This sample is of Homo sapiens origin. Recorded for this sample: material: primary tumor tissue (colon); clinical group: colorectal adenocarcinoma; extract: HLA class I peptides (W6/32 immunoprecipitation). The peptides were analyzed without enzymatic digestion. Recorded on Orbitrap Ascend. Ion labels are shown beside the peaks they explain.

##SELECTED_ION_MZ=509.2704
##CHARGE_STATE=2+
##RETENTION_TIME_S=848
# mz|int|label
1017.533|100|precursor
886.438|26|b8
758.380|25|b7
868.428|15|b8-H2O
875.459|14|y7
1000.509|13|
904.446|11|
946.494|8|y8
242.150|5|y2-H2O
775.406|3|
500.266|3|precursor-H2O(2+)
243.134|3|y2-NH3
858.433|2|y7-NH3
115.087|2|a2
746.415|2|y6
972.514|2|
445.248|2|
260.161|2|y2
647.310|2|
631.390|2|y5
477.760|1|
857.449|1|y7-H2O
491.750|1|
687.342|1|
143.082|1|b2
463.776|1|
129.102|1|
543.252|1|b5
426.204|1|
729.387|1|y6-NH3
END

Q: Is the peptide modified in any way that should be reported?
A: No reportable modification.

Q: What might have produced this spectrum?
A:
- AAEDRSKQL | confident

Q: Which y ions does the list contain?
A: y2, y5, y6, y7 and y8.